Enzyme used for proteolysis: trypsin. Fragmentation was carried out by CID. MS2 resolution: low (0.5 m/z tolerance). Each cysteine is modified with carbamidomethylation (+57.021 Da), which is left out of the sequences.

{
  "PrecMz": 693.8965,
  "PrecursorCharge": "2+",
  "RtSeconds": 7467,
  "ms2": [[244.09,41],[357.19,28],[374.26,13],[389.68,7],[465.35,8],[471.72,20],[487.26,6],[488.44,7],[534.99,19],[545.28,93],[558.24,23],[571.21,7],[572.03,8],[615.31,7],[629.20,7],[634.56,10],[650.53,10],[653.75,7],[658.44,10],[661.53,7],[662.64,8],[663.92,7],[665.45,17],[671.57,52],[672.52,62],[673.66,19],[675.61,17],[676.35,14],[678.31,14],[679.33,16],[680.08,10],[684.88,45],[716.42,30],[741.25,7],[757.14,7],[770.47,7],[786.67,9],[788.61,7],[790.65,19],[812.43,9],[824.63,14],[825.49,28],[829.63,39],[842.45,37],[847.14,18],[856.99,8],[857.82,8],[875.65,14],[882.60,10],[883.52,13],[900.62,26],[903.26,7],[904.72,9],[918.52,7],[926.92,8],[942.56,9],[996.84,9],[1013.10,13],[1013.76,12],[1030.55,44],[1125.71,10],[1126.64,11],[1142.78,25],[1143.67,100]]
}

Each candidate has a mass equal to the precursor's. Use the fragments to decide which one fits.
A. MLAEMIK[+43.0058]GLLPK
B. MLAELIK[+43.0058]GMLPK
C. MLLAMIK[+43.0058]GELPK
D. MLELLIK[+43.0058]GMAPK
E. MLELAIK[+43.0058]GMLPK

The answer is E.

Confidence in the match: 90%
Ions assigned:
244.09: y2
357.19: y3
374.26: b3
487.26: b4
488.44: y4
545.28: y5
558.24: b5
572.03: y10^2+
671.57: b6
684.88: precursor-H2O^2+
716.42: y6
812.43: y7-NH3
825.49: b7-NH3
829.63: y7
842.45: b7
882.60: b8-NH3 or y8-H2O
883.52: y8-NH3
900.62: y8
1013.76: y9
1030.55: b9
1125.71: b10-H2O or y10-NH3
1126.64: b10-NH3
1142.78: y10
1143.67: b10